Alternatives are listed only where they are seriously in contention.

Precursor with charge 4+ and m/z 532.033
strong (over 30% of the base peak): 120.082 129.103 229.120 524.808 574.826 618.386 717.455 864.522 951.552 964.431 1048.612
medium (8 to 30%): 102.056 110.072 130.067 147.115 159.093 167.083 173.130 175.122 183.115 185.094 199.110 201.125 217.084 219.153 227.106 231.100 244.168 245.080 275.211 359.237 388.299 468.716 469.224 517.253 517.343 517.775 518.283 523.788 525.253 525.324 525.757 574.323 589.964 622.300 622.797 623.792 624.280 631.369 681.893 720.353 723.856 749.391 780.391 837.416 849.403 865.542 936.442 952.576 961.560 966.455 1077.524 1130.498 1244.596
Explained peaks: imm(E) (102.06), imm(H) (110.07), imm(F) (120.08), y1-H2O (129.10), y1 (147.12), imm(W) (159.09), internal-PS-H2O (167.08), internal-PS (185.09), a2 (201.13), internal-DE-CO (217.08), b2 (229.12), internal-TE (231.10), internal-DE (245.08), y2 (275.21), y6²⁺ (359.24), y3 (388.30), y4 (517.34), y9²⁺ (524.81), y5 (618.39), b11-H2O²⁺ (622.30), b11-H2O²⁺+i (622.80), y6 (717.46), y7 (864.52), y8 (951.55), y9 (1048.61), b9 (1077.52)
Best match: LDELEHGPWPSFVTEIKK [secure, 99%]
Theoretical neutral mass: 2124.0892 Da; Matched intensity: 57%; Bonds covered: 10 of 17; Source protein: Sulfite reductase (NADPH) (DEACI_0668, A0A8S0W6P1); Order not shown by the fragments: L1-D2, E3-W9

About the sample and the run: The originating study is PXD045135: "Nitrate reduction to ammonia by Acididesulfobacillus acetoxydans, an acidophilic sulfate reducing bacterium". The origin of the sample is Acididesulfobacillus acetoxydans. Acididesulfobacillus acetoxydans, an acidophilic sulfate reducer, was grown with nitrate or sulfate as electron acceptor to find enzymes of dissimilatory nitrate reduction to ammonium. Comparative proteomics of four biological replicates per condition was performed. Recorded for this sample: strain: DSM 29876; material: cells; medium: anoxic basal medium with glycerol and yeast extract; time: mid-exponential phase; treatment: nitrate as electron acceptor (20 mM nitrate). The enzyme used for digestion was trypsin. Instrument: Orbitrap Exploris 480, HCD.